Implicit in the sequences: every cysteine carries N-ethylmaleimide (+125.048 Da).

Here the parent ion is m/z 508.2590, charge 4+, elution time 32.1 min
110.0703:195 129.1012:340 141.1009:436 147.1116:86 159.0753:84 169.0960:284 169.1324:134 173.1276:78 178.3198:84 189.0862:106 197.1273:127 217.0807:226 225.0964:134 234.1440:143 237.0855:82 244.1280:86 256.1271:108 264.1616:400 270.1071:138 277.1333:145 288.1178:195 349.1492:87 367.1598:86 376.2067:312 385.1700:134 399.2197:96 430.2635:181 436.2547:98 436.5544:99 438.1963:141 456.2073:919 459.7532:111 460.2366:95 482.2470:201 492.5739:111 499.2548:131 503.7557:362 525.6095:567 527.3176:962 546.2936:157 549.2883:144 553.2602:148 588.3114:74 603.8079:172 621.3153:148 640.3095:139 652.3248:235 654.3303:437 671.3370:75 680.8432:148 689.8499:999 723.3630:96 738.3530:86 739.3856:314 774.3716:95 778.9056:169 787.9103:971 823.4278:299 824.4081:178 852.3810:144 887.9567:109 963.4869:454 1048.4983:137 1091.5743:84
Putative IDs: {"PASEAPVATDKPDSHPPVSK": "very strong"}
Modified residues: none
Calculated mass: 2029.0116 Da
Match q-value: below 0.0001
Cleavage: one end was not made by the enzyme
Order not shown by the fragments: P1-A2, P12-D13, S14-H15, P17-V18
Annotation: immonium H 110.0703 | y1-H2O 129.1012 | a2 141.1009 | y1 147.1116 | int(AS) 159.0753 | b2 169.0960 | int(PV-CO) 169.1324 | int(SE-CO) 189.0862 | int(PV) 197.1273 | int(SE) 217.0807 | int(SH) 225.0964 | y2 234.1440 | int(DK) 244.1280 | b3 256.1271 | y5(2+) 264.1616 | int(ASE-H2O) 270.1071 | int(ASE) 288.1178 | b4-H2O 367.1598 | y7(2+) 376.2067 | b4 385.1700 | y4 430.2635 | y12(3+) 436.5544 | b5-H2O 438.1963 | b5 456.2073 | y13(3+) 460.2366 | y9(2+) 482.2470 | precursor-H2O(4+) 503.7557 | y15(3+) 525.6095 | y5 527.3176 | y10(2+) 546.2936 | y16(3+) 549.2883 | b6 553.2602 | y11(2+) 603.8079 | y18(3+) 621.3153 | b13(2+) 640.3095 | b7 652.3248 | y12(2+) 654.3303 | y13-H2O(2+) 680.8432 | y13(2+) 689.8499 | b8 723.3630 | y14(2+) 739.3856 | y15-H2O(2+) 778.9056 | y15(2+) 787.9103 | y16(2+) 823.4278 | b9 824.4081 | y17(2+) 887.9567 | y9 963.4869 | y10 1091.5743

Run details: Species listed for the study: Yarrowia lipolytica and Rhodotorula toruloides. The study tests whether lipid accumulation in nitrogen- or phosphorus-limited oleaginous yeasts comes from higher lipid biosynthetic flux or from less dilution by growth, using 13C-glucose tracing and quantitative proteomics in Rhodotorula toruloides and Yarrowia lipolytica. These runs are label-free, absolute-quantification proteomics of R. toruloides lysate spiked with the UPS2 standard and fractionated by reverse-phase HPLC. The proteins had been digested by trypsin. MS2 fragmentation method: HCD.